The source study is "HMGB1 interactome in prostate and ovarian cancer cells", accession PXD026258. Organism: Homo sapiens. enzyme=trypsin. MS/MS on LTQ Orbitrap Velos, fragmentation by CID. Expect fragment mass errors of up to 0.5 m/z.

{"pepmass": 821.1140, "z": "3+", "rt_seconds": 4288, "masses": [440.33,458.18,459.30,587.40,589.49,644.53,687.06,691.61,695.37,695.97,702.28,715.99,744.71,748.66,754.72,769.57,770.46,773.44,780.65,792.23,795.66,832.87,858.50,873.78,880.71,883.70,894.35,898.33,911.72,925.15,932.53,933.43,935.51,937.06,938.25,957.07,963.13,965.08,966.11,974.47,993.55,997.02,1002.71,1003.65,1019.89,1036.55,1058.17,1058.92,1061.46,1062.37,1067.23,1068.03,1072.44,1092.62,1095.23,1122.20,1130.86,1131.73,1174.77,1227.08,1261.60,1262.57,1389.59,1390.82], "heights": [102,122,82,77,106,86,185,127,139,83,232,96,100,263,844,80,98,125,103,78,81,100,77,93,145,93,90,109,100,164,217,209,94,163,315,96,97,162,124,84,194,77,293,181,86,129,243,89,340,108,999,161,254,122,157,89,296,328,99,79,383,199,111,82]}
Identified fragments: 702.28 [y6], 932.53 [y8], 1061.46 [y9], 1261.60 [y11], 695.37 [y12^2+], 780.65 [y14^2+], 894.35 [y16^2+], 938.25 [y17^2+], 1002.71 [y18^2+], 1067.23 [y19^2+], 754.72 [y20^3+], 792.23 [y21^3+], 773.44 [b7], 1072.44 [b10], 644.53 [b12^2+], 937.06 [b17^2+], 1092.62 [b20-H2O^2+], 458.18 [b4 or y4-H2O], 993.55 [b18^2+ or y18-H2O^2+], 1058.17 [b19^2+ or y19-H2O^2+], 1062.37 [y9 13C], 1262.57 [y11 13C]
Peptide call: SLKEESVEAVKSLETEILESLK (high)
Modified residues: none; Explained intensity: 52%; Bond coverage: 15 of 21; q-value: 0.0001; Protein: Nestin (NES, P48681); Residues: 809-830; Taxon: Homo sapiens; Observed mass: 2460.320 Da; Stretches of unproven order: A9-V10, T15-E16, L18-K22